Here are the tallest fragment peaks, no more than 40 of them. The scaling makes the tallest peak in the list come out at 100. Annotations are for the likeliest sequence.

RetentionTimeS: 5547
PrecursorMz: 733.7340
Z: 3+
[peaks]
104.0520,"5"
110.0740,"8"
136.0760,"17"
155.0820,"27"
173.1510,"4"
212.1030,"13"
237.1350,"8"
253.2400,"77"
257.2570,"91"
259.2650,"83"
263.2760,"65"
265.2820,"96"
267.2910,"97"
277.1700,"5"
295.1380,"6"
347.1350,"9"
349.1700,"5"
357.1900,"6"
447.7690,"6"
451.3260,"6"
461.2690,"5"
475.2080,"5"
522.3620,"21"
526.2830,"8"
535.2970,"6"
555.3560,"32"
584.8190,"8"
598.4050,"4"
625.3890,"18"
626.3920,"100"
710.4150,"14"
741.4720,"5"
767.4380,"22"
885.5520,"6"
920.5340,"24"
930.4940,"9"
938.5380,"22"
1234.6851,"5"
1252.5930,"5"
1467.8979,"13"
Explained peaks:
104.0520,imm M
110.0740,imm H
136.0760,imm Y
212.1030,internal PGG
347.1350,internal GGTM
451.3260,y1
522.3620,y2
526.2830,b8-H2O++
535.2970,b8++
555.3560,b2
584.8190,b9++
598.4050,a3
626.3920,b3
710.4150,y4
767.4380,y5
920.5340,b7-H2O
930.4940,y6
938.5380,b7
Hits:
1. [TMTpro]-HLAPGGTMVTYGGMAK[TMTpro]	0.99
Molecular formula: C85[13C]14H161N21[15N]4O26S2 | Monoisotopic mass: 2198.1837 Da | Mass error: -1.6 ppm | Matched intensity: 34% | Backbone bonds with an ion: 10 of 15 | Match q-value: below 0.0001 | From protein: Enoyl-[acyl-carrier-protein] reductase, mitochondrial (Mecr, G3H1X7) | Order not shown by the fragments: H1-L2, P4-T7, G13-M14

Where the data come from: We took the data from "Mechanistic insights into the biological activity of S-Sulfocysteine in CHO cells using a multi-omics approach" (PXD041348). Taxonomy: Cricetulus griseus. Protein digestion was performed with trypsin. Acquisition instrument: timsTOF Pro.